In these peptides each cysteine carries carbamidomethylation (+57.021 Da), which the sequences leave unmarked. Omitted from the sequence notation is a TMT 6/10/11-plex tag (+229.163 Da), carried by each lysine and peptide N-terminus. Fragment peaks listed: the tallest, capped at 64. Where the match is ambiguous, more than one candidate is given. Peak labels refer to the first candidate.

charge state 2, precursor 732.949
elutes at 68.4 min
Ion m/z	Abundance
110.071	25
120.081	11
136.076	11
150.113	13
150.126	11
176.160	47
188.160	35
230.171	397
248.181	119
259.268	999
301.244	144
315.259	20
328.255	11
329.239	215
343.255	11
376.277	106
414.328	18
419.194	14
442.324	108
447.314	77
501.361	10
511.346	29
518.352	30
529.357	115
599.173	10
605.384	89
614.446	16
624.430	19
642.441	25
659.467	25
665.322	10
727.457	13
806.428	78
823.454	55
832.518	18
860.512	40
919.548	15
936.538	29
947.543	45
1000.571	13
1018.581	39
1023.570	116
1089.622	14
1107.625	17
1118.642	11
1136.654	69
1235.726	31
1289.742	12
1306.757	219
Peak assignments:
| m/z | ion |
|---|---|
| 230.17 | intact tag |
| 329.24 | b1 |
| 301.24 | a1 |
| 1023.57 | y7 |
| 529.36 | b3 |
| 442.32 | b2 |
| 376.28 | y1 |
| 605.38 | y4 |
| 806.43 | y5-NH3 |
| 447.31 | y2 |
| 1136.65 | y8 |
| 823.45 | y5 |
| 947.54 | b6 |
| 860.51 | b5 |
| 1018.58 | b7 |
| 518.35 | y3 |
| 511.35 | b3-H2O |
| 936.54 | y6 |
| 642.44 | b4 |
| 624.43 | b4-H2O |
| 832.52 | a5 |
| 414.33 | a2 |
| 614.45 | a4 |
| 919.55 | a6 |
| 419.19 | SIW[Dioxidation] internal |
| 1089.62 | b8 |
| 1000.57 | b7-H2O |
| 1118.64 | y8-H2O |
| 501.36 | a3 |
Top candidate: VISIW[Dioxidation]SAAK
Confidence: 0.90
Mods: dioxidation on W5; Chemical formula: C62[13C]8H115N13[15N]2O18; Explained intensity: 54%; Bond coverage: 8 of 8; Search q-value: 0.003; Organism: Bacillus subtilis; Precursor neutral mass: 1463.883 Da

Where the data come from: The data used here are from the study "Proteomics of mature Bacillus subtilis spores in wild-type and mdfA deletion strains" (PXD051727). Biological source: Bacillus subtilis PY79. Sample details: strain: PY79; material: mature spores; extract: high pH reversed-phase peptide fraction; fraction: 8. Digestion: trypsin. Analysis was carried out on Orbitrap Fusion.